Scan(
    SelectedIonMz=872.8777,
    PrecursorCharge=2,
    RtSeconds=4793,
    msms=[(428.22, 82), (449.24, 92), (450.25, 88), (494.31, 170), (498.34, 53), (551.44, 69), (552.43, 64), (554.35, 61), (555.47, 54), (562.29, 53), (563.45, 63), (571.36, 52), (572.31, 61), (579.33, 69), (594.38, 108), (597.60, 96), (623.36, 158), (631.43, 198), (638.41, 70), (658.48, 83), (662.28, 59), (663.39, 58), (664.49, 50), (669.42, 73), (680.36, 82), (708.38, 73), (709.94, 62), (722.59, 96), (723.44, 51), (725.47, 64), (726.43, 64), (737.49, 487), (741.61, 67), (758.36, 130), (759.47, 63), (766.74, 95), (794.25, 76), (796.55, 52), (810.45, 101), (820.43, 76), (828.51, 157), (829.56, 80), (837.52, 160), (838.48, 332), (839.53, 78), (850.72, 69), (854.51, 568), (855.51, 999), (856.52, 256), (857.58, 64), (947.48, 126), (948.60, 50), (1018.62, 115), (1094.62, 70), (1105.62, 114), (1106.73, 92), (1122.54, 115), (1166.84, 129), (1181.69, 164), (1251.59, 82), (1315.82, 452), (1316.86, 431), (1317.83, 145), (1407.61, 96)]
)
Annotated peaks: {"y4": 494.31, "y5 +E": 623.36, "y6 +V": 722.59, "y9 +DEQ": 1094.62, "y10 +S": 1181.69, "b9": 1122.54, "b10 +E": 1251.59, "b12 +GV": 1407.61, "y6 iso1": 723.44}
Best hit: DFDWSDEQVEGVYR
Assignment confidence: probable
Alternative assignments: none
Modified residues: none
Chemical formula: C77H105N19O28
Monoisotopic mass: 1743.7376 Da
Precursor error: +1.8 ppm
Bond coverage: 6 of 13
Source protein: Leucine--tRNA ligase (leuS, Q1D366)
Residues: 627-640

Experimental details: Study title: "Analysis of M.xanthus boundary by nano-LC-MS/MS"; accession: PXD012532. Organism of origin: Myxococcus xanthus DK 1622. Proteomics of Myxococcus xanthus colony boundaries formed between wild-type DK1622 and the incompatible immunity mutant ΔMXAN_0049 on agar plates. Cells from the boundary zone are compared with cells from non-boundary interaction zones (DK1622 against DK1622 and ΔMXAN_0049 against ΔMXAN_0049), with three biological replicates each. The sample: strain: DK1622; material: colony cells from interaction zone; medium: CTT agar (1.5%); pairing: wild type with wild type (non-boundary); genotype: wild type. Protease used: trypsin. Which instrument and fragmentation? LTQ Orbitrap Velos and CID. MS2 resolution: low (0.5 m/z tolerance).